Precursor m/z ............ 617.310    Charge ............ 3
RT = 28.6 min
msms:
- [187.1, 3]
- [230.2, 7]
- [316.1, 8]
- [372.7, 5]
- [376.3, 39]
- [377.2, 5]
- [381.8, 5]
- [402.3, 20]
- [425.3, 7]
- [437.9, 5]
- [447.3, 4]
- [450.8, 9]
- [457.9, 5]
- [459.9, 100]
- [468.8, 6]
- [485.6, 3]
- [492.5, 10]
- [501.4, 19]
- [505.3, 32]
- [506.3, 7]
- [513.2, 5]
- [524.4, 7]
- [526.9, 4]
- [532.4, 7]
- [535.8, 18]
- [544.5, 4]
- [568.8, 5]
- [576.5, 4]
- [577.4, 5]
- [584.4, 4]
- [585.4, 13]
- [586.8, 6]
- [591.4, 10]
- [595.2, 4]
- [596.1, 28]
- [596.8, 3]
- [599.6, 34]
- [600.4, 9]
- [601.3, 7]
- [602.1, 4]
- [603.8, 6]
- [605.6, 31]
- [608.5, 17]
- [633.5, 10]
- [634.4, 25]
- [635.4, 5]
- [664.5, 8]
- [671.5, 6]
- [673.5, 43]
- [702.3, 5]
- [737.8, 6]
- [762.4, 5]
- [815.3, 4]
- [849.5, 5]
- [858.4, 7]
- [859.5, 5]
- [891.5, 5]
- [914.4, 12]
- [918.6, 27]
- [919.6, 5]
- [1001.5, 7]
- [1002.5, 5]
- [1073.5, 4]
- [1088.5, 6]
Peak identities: {"376.3": "y_1 +K[TMT6plex]", "505.3": "y_2 +E", "634.4": "y_3 +E", "762.4": "y_4 +Q", "849.5": "y_5 +S", "425.3": "y_5 2+", "468.8": "y_6 2+ +S", "402.3": "b_2 +[TMT6plex]-AT", "671.5": "b_5 +PGD", "914.4": "b_7 +DQ", "457.9": "b_7 2+", "1001.5": "b_8 +S", "501.4": "b_8 2+", "1088.5": "b_9 +S", "673.5": "b_11 2+ +QE", "459.9": "y_6-H2O 2+", "492.5": "b_8-H2O 2+", "535.8": "b_9-H2O 2+", "664.5": "b_11-H2O 2+", "377.2": "y_1 iso1", "506.3": "y_2 iso1", "635.4": "y_3 iso1", "1002.5": "b_8 iso1"}
Potential peptides:
1) [TMT6plex]-ATPGDDQSSQEEK[TMT6plex]	99%
Mods: a TMT 6/10/11-plex tag on the N-terminus and a TMT 6/10/11-plex tag on K13 | Monoisotopic mass: 1848.9107 Da | Intensity explained: 53% | Cleavages seen: 8 of 12 | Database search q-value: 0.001 | Measured neutral mass: 1848.908 Da | Order taken from the database: A1-T2, P3-D5, D6-Q7

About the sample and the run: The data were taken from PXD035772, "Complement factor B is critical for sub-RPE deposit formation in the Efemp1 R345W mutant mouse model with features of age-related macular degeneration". Species of origin: Mus musculus. Proteolysis was carried out with trypsin. Spectra from Orbitrap Fusion Lumos, fragmentation method CID. Low-resolution MS/MS; allow 0.5 m/z on fragment masses.